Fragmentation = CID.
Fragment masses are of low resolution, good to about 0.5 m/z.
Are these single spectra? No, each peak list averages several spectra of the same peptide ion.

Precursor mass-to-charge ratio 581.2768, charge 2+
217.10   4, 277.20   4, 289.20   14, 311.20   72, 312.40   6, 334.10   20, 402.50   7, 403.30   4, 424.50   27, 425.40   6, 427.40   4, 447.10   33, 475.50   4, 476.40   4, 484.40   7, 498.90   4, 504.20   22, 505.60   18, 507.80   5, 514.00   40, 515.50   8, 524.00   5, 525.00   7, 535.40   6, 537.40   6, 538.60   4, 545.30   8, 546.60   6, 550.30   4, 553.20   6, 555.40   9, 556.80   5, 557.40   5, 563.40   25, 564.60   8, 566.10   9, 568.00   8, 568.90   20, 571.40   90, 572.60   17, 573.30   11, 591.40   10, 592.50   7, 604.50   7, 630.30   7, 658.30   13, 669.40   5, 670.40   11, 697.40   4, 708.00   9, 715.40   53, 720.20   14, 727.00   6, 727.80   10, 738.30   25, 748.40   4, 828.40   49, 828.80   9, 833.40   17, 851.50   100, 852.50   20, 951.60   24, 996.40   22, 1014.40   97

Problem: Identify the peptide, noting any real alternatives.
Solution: {"DAFLGSFLYE": "high"}

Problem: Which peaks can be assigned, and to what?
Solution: 311.20 y2; 571.40 y4; 658.30 y5; 715.40 y6; 828.40 y7; 334.10 b3; 447.10 b4; 504.20 b5; 591.40 b6; 738.30 b7; 851.50 b8; 1014.40 b9; 553.20 y4-H2O; 697.40 y6-H2O; 573.30 b6-H2O; 720.20 b7-H2O; 833.40 b8-H2O; 996.40 b9-H2O; 852.50 b8 iso1